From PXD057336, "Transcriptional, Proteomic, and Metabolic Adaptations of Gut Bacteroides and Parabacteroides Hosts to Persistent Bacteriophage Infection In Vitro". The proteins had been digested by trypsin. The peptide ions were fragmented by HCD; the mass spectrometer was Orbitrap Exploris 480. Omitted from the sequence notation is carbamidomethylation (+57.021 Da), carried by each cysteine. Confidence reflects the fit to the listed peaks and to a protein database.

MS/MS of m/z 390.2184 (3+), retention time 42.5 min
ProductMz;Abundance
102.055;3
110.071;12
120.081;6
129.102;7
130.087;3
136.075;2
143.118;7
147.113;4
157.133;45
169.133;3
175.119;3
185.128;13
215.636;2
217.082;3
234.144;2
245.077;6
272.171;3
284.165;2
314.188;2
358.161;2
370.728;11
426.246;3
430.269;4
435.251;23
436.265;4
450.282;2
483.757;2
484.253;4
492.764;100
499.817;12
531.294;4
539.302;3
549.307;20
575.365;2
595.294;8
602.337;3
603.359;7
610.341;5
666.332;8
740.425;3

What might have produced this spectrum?
#1 ALDELAQRPR [99%]

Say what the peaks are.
[(102.055, "immonium E"), (157.133, "a2"), (175.119, "y1"), (185.128, "b2"), (217.082, "internal DE-CO"), (245.077, "internal DE"), (272.171, "y2"), (314.188, "y5²⁺"), (358.161, "internal LDE"), (370.728, "y6²⁺"), (426.246, "y7-H2O²⁺"), (435.251, "y7²⁺"), (483.757, "y8-H2O²⁺"), (484.253, "y8-NH3²⁺"), (492.764, "y8²⁺"), (539.302, "y4-NH3"), (549.307, "y9²⁺"), (610.341, "y5-NH3")]